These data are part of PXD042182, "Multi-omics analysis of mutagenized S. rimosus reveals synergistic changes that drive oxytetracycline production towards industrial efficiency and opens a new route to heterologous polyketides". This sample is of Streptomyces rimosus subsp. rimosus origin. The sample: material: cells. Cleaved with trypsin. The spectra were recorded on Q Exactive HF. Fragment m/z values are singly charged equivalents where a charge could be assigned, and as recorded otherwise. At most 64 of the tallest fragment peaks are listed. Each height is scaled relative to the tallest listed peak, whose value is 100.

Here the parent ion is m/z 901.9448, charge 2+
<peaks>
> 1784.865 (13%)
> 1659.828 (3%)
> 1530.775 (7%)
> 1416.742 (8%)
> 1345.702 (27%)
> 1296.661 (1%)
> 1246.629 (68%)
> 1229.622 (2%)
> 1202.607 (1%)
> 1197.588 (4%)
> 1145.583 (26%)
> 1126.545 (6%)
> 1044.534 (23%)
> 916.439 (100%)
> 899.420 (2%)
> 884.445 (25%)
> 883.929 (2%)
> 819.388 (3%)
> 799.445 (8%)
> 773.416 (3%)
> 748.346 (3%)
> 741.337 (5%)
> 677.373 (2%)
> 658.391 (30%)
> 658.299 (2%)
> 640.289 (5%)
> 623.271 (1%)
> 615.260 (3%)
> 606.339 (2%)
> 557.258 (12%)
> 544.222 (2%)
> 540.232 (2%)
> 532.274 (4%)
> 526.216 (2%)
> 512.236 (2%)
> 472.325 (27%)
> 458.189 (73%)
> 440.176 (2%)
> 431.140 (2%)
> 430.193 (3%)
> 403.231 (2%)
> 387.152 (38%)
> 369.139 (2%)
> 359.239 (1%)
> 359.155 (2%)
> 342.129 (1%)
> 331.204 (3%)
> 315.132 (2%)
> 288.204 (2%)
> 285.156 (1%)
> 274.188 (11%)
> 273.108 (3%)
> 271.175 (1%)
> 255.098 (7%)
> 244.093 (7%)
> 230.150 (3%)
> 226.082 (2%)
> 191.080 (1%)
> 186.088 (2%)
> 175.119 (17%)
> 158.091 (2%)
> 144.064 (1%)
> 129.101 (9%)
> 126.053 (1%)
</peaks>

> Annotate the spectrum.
{"y1 +R": 175.119, "y2 +V": 274.188, "y3 +E": 403.231, "y4 +E": 532.274, "y6 +SE": 748.346, "y7 +A": 819.388, "y8 +P": 916.439, "y9 +K": 1044.534, "y10 +T": 1145.583, "y11 +T": 1246.629, "y12 +V": 1345.702, "y13 +A": 1416.742, "y14 +N": 1530.775, "y15 +E": 1659.828, "b1 +[Acetyl]-T": 144.064, "b2 +E": 273.108, "b3 +N": 387.152, "b4 +A": 458.189, "b5 +V": 557.258, "b6 +T": 658.299, "y1-NH3": 158.091, "y8-NH3": 899.420, "b2-H2O": 255.098, "b3-H2O": 369.139, "b4-H2O": 440.176, "b5-NH3": 540.232, "b6-H2O": 640.289, "b7-H2O": 741.337, "a3": 359.155, "a4": 430.193, "int NA": 186.088, "int EN-H2O": 226.082, "int TK": 230.150, "int EN": 244.093, "int NAV": 285.156, "int ENA": 315.132}

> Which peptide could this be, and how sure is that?
[Acetyl]-TENAVTTKPASEEEVR 99%